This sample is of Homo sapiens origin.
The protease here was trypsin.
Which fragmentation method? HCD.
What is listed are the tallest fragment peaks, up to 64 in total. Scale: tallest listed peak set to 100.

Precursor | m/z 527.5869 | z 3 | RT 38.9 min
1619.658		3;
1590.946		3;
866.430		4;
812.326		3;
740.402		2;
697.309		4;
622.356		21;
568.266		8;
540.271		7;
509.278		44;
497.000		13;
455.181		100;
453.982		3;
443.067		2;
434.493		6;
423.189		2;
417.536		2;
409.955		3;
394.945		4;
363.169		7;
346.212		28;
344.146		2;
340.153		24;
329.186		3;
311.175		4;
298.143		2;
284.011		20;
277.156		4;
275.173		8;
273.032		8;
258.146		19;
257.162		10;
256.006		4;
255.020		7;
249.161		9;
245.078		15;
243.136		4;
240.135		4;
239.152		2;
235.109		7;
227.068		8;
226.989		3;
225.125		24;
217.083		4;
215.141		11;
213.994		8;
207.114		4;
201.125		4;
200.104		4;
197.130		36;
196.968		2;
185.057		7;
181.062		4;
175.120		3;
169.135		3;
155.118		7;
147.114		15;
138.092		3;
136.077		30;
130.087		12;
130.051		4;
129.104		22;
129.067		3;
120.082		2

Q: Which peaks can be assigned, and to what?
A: y1-H2O (129.10), b1 (130.05), y1-NH3 (130.09), Y immonium (136.08), y2++ (138.09), y1 (147.11), AQ internal (200.10), YA-CO internal (207.11), a2 (215.14), ED-CO internal (217.08), b2-H2O (225.13), ED-H2O internal (227.07), YA internal (235.11), b2 (243.14), ED internal (245.08), LY-CO internal (249.16), y2-H2O (257.16), y2-NH3 (258.15), y2 (275.17), LY internal (277.16), y3-NH3 (329.19), b3-H2O (340.15), IDD internal (344.15), y3 (346.21), YAQ internal (363.17), b4-H2O (455.18), y4 (509.28), b5-H2O (568.27), y5 (622.36), b6-H2O (697.31), y7 (866.43)

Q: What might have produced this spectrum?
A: (ac)-SIDDLEDELYAQK 0.99